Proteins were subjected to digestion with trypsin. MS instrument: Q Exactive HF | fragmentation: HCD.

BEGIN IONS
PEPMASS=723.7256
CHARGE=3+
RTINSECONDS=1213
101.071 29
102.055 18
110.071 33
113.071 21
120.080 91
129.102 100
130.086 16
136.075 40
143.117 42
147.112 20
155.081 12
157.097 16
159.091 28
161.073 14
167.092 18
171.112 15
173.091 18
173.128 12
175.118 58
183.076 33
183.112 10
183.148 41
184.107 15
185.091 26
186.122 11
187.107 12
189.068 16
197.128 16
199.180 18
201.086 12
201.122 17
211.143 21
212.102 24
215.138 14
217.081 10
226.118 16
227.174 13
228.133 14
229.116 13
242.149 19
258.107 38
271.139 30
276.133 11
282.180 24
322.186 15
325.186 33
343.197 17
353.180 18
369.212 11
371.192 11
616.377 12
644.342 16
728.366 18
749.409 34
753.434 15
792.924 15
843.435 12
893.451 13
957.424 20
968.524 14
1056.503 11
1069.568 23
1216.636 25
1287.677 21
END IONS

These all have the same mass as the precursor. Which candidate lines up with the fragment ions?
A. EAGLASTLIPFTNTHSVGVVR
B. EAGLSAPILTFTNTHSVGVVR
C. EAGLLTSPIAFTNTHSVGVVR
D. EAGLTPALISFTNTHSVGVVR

C.

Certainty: 99%
Ions assigned: 120.080 [imm. F]; 175.118 [y1]; 258.107 [b3]; 749.409 [y14^2]; 110.071 [imm. H]; 183.076 [b2-H2O]; 1216.636 [y11]; 282.180 [internal-PIA]; 1069.568 [y10]; 1287.677 [y12]; 242.149 [internal-AGL]; 353.180 [b4-H2O]; 102.055 [a1]; 173.091 [a2]; 343.197 [a4]; 644.342 [y12^2]; 753.434 [y7]; 792.924 [y15^2]; 968.524 [y9]; 616.377 [y6]; 201.086 [b2]; 371.192 [b4]; 369.212 [internal-SPIA]